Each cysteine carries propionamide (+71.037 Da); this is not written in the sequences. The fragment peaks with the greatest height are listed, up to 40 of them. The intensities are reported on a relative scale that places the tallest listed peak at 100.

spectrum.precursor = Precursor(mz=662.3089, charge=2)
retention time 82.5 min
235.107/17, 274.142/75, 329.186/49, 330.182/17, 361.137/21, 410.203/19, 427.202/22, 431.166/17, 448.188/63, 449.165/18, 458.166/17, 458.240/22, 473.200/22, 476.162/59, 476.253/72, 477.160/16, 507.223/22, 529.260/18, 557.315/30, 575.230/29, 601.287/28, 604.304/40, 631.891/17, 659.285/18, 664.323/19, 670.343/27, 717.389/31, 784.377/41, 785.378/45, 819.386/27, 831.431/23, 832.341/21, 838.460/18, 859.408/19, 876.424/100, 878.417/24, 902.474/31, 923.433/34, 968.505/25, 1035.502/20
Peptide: SIQFVDWCPTG, 0.80 / something else, 0.20
Neutral mass: 1322.603 Da
Fragment ions: y3 = 274.14; y4 = 448.19; b3 = 329.19; b4 = 476.25; b7 = 876.42; b4-H2O = 458.24; b5-H2O = 557.32; b7-NH3 = 859.41; DWC internal = 476.16; VDWC internal = 575.23

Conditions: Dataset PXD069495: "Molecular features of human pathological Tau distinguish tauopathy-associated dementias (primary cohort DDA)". This sample is of Homo sapiens origin. The sample: material: cerebral cortex; clinical group: Alzheimer disease; extract: sarkosyl-insoluble fraction. Digest: trypsin. The instrument used was timsTOF Pro.